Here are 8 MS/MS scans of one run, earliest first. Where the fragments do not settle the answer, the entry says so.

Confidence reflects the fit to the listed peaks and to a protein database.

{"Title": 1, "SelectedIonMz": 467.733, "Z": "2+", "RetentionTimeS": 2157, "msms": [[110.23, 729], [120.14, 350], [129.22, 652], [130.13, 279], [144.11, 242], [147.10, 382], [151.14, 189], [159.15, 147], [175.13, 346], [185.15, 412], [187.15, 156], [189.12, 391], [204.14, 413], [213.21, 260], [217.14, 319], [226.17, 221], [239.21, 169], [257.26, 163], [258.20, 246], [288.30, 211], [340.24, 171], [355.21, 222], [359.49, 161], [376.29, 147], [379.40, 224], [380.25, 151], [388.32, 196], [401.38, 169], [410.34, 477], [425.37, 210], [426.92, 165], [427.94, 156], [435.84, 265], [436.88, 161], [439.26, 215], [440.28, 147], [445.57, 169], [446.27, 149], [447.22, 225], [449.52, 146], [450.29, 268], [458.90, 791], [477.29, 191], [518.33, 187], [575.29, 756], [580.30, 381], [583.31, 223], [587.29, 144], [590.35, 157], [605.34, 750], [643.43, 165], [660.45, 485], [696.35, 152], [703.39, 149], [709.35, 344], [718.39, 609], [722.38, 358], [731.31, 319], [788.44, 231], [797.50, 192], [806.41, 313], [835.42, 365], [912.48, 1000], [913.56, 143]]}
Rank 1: DTLHLEGK, carrying a sodium ion in place of a proton (+21.982 Da) at an undetermined site - probable
Matched peaks: 110.23 is immonium H | 147.10 is y(1) | 187.15 is y(2)-NH3 | 189.12 is a(2) | 204.14 is y(2) | 217.14 is b(2) | 355.21 is y(3) | 410.34 is y(7)++ | 439.26 is a(4) | 450.29 is y(4)-H2O | 458.90 is precursor-H2O++ | 580.30 is b(5) | 587.29 is y(5)-H2O | 605.34 is y(5) | 703.39 is a(6) | 718.39 is y(6) | 731.31 is b(6) | 788.44 is b(7)

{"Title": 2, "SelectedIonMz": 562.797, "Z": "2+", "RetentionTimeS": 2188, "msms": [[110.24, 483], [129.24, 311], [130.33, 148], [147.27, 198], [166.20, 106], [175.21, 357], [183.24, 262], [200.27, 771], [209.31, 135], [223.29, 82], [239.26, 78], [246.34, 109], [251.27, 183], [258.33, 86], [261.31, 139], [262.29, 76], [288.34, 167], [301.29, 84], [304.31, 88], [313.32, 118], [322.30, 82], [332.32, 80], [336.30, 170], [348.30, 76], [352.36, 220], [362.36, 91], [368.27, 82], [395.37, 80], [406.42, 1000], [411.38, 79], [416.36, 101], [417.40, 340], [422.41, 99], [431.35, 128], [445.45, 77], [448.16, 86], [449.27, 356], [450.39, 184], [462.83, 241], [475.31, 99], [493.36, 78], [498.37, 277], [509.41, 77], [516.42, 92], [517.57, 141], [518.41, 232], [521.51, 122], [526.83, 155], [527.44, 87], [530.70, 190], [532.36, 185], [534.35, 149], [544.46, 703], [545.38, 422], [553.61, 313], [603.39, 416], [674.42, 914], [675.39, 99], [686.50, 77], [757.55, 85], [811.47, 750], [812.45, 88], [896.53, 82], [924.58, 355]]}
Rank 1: AQIHAADIER at M+1 - secure
Modified residues: none
Elemental formula: C47H78N16O16
Matched peaks: 110.24 is immonium H | 175.21 is y(1) | 183.24 is b(2)-NH3 | 200.27 is b(2) | 304.31 is y(2) | 313.32 is b(3) | 406.42 is y(7)++ | 417.40 is y(3) | 422.41 is a(4) | 462.83 is y(8)++ | 493.36 is a(5) | 526.83 is y(9)++ | 532.36 is y(4) | 553.61 is precursor-H2O++ | 603.39 is y(5) | 674.42 is y(6) | 675.39 is y(6) 13C | 811.47 is y(7) | 812.45 is y(7) 13C | 924.58 is y(8)

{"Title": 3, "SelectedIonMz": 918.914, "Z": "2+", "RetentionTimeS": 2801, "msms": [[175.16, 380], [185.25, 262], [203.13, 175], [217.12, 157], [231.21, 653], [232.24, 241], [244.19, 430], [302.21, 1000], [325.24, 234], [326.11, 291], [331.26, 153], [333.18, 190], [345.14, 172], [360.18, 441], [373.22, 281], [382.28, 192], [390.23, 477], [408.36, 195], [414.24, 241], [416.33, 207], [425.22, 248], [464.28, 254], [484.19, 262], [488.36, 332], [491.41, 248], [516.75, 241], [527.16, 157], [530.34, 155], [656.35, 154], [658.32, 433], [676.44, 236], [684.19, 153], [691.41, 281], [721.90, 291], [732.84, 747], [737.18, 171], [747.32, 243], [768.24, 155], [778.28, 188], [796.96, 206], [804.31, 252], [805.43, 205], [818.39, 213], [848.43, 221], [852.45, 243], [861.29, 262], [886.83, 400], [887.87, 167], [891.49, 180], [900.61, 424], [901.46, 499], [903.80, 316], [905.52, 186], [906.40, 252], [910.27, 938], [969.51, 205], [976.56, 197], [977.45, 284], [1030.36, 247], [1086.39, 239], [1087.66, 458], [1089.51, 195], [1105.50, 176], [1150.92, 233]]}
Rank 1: TEAAPFDQATGGYHGGEK at M+1 - probable; else TEAAPFDQ[Deamidated]ATGGYHGGEK - outside chance
Modified residues: none
Elemental formula: C79H114N22O29
Matched peaks for the leading candidate: 203.13 is a(2) | 231.21 is b(2) | 302.21 is b(3) | 333.18 is y(3) | 345.14 is a(4) | 373.22 is b(4) | 390.23 is y(4) | 527.16 is y(5) | 747.32 is y(7) | 804.31 is y(8) | 905.52 is y(9) | 910.27 is precursor-NH3++ | 976.56 is y(10) | 1089.51 is b(11)

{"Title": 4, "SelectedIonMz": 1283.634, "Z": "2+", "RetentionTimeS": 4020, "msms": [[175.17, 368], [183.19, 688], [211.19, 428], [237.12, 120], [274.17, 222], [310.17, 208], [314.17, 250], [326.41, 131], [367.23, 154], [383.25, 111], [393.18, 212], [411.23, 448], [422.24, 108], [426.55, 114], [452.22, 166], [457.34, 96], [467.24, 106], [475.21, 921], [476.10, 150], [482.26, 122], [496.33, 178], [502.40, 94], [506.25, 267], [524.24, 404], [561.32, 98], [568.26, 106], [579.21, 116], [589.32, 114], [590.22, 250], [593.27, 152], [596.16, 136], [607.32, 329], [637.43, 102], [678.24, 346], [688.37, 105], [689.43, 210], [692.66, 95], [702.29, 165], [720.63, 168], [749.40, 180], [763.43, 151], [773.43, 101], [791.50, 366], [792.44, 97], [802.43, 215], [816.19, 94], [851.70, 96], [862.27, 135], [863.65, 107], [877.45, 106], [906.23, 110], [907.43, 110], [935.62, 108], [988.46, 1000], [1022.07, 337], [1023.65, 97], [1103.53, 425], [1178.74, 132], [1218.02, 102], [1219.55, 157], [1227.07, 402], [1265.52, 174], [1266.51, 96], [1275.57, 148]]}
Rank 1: LPPDTPVAAQTSIGDN[Deamidated]GEIVDSNVR - secure
Modified residues: deamidation on N16
Elemental formula: C108H176N30O42
Matched peaks: 175.17 is y(1) | 183.19 is a(2) | 211.19 is b(2) | 274.17 is y(2) | 475.21 is y(4) | 476.10 is y(4) 13C | 496.33 is a(5) | 506.25 is b(5)-H2O | 524.24 is b(5) | 590.22 is y(5) | 593.27 is a(6) | 689.43 is y(6) | 702.29 is b(7)-H2O | 763.43 is a(8) | 773.43 is b(8)-H2O | 791.50 is b(8) | 792.44 is b(8) 13C | 802.43 is y(7) | 988.46 is y(9) | 1022.07 is y(20)++ | 1103.53 is y(10) | 1178.74 is y(23)++ or b(12) | 1227.07 is y(24)++ | 1275.57 is y(12)

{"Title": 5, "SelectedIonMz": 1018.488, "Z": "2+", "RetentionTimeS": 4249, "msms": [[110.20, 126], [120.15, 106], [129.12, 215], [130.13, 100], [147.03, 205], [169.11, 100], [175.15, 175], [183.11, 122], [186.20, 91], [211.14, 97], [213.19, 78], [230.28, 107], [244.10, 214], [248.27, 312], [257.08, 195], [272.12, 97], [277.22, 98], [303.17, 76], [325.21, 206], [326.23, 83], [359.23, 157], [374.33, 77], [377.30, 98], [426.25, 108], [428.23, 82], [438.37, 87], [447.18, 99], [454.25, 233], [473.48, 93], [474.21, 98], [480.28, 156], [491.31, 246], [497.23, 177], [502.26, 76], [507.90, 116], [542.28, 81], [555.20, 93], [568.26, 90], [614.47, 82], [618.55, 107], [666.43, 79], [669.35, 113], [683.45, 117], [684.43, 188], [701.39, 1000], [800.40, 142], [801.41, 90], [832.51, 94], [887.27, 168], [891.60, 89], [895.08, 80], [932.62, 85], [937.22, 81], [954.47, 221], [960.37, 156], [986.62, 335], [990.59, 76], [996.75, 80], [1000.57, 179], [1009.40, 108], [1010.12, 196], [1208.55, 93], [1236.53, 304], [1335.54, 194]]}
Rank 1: RN[Ammonia-loss]GGEATSGFFEVPLNETK - favoured
Matched peaks: 120.15 is immonium F | 129.12 is a(1) or y(1)-H2O | 147.03 is y(1) | 248.27 is y(2) | 359.23 is y(3)-H2O | 377.30 is y(3) | 474.21 is y(4)-NH3 | 480.28 is b(5)-NH3 | 491.31 is y(4) | 497.23 is b(5) | 568.26 is b(6) | 669.35 is b(7) | 683.45 is y(6)-H2O | 684.43 is y(12)++ or y(6)-NH3 | 701.39 is y(6) | 800.40 is y(7) | 801.41 is y(7) 13C | 895.08 is b(17)++ | 960.37 is b(10) | 1009.40 is precursor-H2O++ | 1236.53 is b(12) | 1335.54 is b(13)

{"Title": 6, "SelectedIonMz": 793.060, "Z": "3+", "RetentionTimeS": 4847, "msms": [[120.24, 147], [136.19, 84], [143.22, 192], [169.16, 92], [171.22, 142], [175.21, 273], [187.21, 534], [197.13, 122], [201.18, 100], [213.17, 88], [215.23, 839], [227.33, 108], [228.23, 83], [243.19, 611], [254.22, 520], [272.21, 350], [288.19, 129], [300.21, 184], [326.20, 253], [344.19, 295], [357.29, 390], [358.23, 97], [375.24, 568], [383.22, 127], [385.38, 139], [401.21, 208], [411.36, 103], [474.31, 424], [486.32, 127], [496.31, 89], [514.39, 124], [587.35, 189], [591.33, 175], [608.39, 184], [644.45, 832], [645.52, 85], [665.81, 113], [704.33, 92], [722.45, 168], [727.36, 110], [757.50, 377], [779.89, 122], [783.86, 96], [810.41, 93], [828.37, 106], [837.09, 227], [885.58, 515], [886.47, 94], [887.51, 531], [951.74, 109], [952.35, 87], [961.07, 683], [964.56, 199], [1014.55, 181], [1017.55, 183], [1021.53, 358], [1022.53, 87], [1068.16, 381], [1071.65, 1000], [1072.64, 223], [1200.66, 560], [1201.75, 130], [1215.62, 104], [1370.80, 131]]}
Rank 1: IETLFTNDLDH[Carbamidomethyl]GPYISETVR - favoured
Matched peaks: 120.24 is immonium F | 136.19 is immonium Y | 175.21 is y(1) | 215.23 is a(2) | 243.19 is b(2) | 326.20 is b(3)-H2O | 344.19 is b(3) | 357.29 is y(3)-H2O | 375.24 is y(3) | 486.32 is y(4)-H2O | 591.33 is y(5) | 608.39 is y(10)++ | 665.81 is y(11)++ | 704.33 is y(6) | 722.45 is y(12)++ | 779.89 is y(13)++ | 837.09 is y(14)++ | 887.51 is y(15)++ | 961.07 is y(16)++ | 964.56 is y(8) | 1017.55 is y(17)++ | 1021.53 is y(9) | 1022.53 is y(9) 13C | 1068.16 is y(18)++ | 1215.62 is y(10)

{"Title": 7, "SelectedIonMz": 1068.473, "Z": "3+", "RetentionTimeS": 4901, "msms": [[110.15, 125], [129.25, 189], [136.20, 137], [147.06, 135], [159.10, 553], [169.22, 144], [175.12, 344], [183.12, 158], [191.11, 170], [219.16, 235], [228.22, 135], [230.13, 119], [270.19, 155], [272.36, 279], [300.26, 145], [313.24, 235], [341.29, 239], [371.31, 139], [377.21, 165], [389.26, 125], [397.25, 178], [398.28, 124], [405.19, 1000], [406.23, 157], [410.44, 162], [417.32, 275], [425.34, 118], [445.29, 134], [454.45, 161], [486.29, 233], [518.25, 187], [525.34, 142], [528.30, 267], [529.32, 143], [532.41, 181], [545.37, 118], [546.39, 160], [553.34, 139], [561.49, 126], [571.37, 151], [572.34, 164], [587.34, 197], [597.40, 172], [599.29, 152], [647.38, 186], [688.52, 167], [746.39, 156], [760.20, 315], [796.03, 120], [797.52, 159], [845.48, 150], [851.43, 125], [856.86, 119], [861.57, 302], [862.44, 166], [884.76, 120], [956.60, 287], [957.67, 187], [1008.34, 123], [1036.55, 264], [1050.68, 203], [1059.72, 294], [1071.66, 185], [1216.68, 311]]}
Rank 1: M[Oxidation]AWLATQEN[Deamidated]GDAADHEETPYPLVDDLER - probable
Modified residues: oxidation on M1 and deamidation on N9
Elemental formula: C137H203N35O52S
Matched peaks: 110.15 is immonium H | 136.20 is immonium Y | 159.10 is immonium W | 175.12 is y(1) | 191.11 is a(2) | 219.16 is b(2) | 377.21 is a(3) | 405.19 is b(3) | 406.23 is b(3) 13C | 417.32 is y(3) | 518.25 is b(4) | 532.41 is y(4) | 571.37 is b(5)-H2O | 647.38 is y(5) | 746.39 is y(6) | 856.86 is y(14)++ | 956.60 is y(8) | 957.67 is y(8) 13C | 1071.66 is y(19)++ | 1216.68 is y(10)

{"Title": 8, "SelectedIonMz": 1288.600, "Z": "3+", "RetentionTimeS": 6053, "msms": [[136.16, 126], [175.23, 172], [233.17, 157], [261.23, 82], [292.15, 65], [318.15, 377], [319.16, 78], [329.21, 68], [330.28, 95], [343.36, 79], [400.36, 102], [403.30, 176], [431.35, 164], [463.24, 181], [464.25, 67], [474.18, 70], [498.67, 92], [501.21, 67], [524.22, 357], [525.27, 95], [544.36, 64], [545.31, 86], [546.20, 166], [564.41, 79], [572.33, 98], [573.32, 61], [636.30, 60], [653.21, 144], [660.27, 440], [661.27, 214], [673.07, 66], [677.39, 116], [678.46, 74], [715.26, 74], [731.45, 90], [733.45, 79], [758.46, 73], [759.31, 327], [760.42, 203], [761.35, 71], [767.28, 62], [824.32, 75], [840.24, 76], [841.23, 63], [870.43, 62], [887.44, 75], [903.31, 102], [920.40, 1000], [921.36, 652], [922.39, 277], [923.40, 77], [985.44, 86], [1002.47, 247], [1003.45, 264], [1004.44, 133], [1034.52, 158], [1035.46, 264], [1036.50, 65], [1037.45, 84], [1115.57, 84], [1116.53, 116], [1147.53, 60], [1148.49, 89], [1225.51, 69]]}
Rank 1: [Delta:H(2)C(2)]-AYGINDVQDIVYNPSYDTLYQEELNPGLEGYER - probable
Modified residues: an acetaldehyde adduct on the N-terminus
Matched peaks: 136.16 is immonium Y | 175.23 is y(1) | 233.17 is a(2) | 261.23 is b(2) | 318.15 is b(3) | 431.35 is b(4) | 524.22 is y(4) | 525.27 is y(4) 13C | 545.31 is b(5) | 636.30 is y(5)-NH3 | 653.21 is y(5) | 660.27 is b(6) | 661.27 is b(6) 13C | 759.31 is b(7) | 760.42 is b(7) 13C | 767.28 is y(13)++ | 870.43 is b(8)-NH3 | 887.44 is b(8) | 920.40 is y(8) | 921.36 is y(8) 13C | 985.44 is b(9)-NH3 | 1002.47 is b(9) | 1034.52 is y(9) | 1115.57 is b(10) | 1147.53 is y(10)

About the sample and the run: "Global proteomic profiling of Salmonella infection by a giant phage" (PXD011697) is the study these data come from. The digestion used trypsin. Instrument: Orbitrap Fusion Lumos. The fragment scans are low resolution (about ±0.5 m/z).